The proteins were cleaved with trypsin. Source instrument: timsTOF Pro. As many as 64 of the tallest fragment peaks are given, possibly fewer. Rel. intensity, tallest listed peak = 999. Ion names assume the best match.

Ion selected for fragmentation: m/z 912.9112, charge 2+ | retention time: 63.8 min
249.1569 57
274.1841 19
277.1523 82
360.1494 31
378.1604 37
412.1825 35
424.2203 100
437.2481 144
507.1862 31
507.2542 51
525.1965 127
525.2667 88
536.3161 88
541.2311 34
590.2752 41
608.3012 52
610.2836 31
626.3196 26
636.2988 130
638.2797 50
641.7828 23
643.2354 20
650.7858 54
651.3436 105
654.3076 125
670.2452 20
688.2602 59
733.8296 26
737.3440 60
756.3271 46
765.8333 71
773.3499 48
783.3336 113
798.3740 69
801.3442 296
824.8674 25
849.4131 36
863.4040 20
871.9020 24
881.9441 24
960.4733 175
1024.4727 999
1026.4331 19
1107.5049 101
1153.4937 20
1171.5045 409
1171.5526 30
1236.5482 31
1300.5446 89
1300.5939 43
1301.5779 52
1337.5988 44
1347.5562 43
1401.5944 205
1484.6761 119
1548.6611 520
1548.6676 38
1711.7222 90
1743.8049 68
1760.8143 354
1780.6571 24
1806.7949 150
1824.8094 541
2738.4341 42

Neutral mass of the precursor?
Evaluating 2 × (m/z − 1.00728) gives 1823.808 Da.

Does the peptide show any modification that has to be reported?
Yes. What should be reported: oxidation on M6 and oxidation on M9.

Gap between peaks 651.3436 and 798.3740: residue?
The observed gap, 147.0304, agrees with the residue mass of methionine (M) with oxidation, 147.0354.

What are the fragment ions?
- 274.1841: y2 +VR
- 437.2481: y3 +Y
- 536.3161: y4 +V
- 651.3436: y5 +D
- 798.3740: y6 +M[Oxidation]
- 1024.4727: y8 +PE
- 1171.5045: y9 +M[Oxidation]
- 1300.5446: y10 +E
- 1401.5944: y11 +T
- 1548.6676: y12 +F
- 1711.7222: y13 +Y
- 277.1523: b2 +LY
- 424.2203: b3 +F
- 525.2667: b4 +T
- 654.3076: b5 +E
- 801.3442: b6 +M[Oxidation]
- 960.4733: y8-64
- 1107.5049: y9-64
- 1153.4937: y9-18
- 1236.5482: y10-64
- 1337.5988: y11-64
- 765.8333: y12-18^2
- 507.2542: b4-18
- 636.2988: b5-18
- 737.3440: b6-64
- 783.3336: b6-18
- 249.1569: a2
- 773.3499: a6
- 1824.8094: precursor
- 378.1604: int FTE
- 412.1825: int YFT
- 525.1965: int FTEM[Oxidation]

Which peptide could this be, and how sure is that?
LYFTEM[Oxidation]PEM[Oxidation]DVYVR - 0.99

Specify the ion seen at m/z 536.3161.
m/z 536.3161 is due to y4, that is, the last 4 residues (VYVR), charge 1+.

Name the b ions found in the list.
b2, b3, b4, b5 and b6.

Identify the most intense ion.
m/z 1024.4727 represents y8, namely the last 8 residues (PEMDVYVR), charge 1+.